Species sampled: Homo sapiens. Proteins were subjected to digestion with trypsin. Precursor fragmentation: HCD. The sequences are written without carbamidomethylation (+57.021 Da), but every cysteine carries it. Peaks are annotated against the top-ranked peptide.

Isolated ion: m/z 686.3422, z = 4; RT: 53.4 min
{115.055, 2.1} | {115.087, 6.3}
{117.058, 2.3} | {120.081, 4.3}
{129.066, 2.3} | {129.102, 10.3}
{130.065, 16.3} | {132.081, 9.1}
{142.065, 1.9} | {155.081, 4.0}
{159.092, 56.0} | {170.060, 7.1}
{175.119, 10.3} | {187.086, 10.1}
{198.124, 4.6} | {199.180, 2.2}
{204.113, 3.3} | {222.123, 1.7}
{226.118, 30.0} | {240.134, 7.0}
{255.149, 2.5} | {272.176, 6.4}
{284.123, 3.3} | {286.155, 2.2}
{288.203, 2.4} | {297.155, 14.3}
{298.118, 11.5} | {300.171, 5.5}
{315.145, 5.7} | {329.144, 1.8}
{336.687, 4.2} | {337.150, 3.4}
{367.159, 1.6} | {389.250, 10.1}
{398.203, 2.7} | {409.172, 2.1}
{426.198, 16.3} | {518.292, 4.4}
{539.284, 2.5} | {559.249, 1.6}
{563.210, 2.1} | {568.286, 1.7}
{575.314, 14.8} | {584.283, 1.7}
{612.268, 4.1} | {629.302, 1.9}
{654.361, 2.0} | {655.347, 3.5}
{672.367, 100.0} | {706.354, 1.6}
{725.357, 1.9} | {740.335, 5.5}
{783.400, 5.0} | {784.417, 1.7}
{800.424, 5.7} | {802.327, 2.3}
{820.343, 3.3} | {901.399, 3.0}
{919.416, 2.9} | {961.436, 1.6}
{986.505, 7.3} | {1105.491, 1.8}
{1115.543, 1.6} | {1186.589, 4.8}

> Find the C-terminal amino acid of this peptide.
R, arginine.

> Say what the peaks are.
y1 (175.119), y2 (288.203), y3 (389.250), y4 (518.292), y5 (575.314), y6 (672.367), y6^2+ (336.687), y7 (800.424), y8 (986.505), y9 (1115.543), y10 (1186.589), y12^2+ (706.354), b7 (820.343), b8 (919.416), b9 (1105.491), y6-H2O (654.361), y6-NH3 (655.347), y7-NH3 (783.400), b2-H2O (240.134), b5-H2O (559.249), b8-H2O (901.399), int. PG (155.081), int. PQ-CO (198.124), int. PQ (226.118), int. WI-CO (272.176), int. PGE (284.123), int. VW (286.155), int. PQA (297.155), int. WI (300.171), int. WQ (315.145), int. QAE (329.144), int. PQAE (426.198), int. PQAEWQ (740.335), immonium F (120.081), immonium W (159.092)

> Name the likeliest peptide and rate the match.
EKFGDQDVWILPQAEWQPGETLR
Certainty: confident, 99%

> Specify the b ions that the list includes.
b7, b8 and b9.

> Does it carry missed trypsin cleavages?
1; cleavage was missed after K2.

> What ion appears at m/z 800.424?
The signal at m/z 800.424 is annotated y7: the last 7 residues (QPGETLR), charge 1+.